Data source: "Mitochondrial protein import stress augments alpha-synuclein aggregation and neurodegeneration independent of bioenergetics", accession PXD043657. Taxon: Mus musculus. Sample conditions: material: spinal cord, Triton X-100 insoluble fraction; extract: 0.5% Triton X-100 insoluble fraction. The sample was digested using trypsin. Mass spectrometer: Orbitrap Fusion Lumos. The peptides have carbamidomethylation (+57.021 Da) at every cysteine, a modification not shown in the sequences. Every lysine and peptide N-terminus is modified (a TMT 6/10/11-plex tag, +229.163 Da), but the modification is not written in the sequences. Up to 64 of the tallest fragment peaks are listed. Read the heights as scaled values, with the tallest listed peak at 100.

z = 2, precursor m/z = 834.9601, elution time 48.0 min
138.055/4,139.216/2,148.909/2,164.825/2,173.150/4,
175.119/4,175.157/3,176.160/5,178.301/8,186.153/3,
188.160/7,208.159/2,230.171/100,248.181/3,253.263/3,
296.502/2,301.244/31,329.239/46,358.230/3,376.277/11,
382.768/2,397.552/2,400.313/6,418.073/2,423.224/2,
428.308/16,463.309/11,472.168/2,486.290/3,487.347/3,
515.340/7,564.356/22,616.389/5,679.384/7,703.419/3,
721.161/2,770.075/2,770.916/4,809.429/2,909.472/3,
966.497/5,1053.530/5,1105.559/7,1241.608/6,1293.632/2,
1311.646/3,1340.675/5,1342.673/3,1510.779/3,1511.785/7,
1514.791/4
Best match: VVSTSGTEDTSK
Probability: 0.99
Elemental formula: C64[13C]8H123N15[15N]2O27; Calculated monoisotopic mass: 1667.8983 Da; Mass error: +4.4 ppm; Matched intensity: 75%; Bond coverage: 10 of 11; Source protein: Patatin-like phospholipase domain-containing protein 6 (Pnpla6, Q3TRM4); Measured neutral mass: 1667.906 Da
Ions assigned: 230.171 (cleaved tag) | 301.244 (a1) | 329.239 (b1) | 376.277 (y1) | 400.313 (a2) | 428.308 (b2) | 463.309 (y2) | 487.347 (a3) | 515.340 (b3) | 564.356 (y3) | 616.389 (b4) | 679.384 (y4) | 703.419 (b5) | 909.472 (y6) | 966.497 (y7) | 1053.530 (y8) | 1105.559 (b9) | 1241.608 (y10) | 1293.632 (b11) | 1340.675 (y11)